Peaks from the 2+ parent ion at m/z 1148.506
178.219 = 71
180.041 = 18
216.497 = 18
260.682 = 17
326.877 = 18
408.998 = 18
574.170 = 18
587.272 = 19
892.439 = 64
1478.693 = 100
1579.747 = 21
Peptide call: ENSQEETPETTASPIEYQDK [uncertain, 60%]
Neutral mass: 2294.997 Da
Ions assigned:
178.219 = 71 ?
180.041 = 18 ?
216.497 = 18 ?
260.682 = 17 ?
326.877 = 18 ?
408.998 = 18 ?
574.170 = 18 ?
587.272 = 19 internal-PETTAS
892.439 = 64 y7
1478.693 = 100 y13
1579.747 = 21 y14

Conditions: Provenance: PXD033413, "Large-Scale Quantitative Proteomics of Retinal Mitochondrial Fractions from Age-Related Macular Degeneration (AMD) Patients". The sample was obtained from Homo sapiens. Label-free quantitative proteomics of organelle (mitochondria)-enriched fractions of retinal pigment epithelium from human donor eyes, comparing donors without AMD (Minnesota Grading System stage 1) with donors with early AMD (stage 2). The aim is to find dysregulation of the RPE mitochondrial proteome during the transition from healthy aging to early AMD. The sample: material: retinal pigment epithelium, organelle-enriched fraction; clinical group: no AMD (Minnesota Grading System stage 1). The enzyme used for digestion was trypsin. Instrument | Orbitrap Fusion Lumos.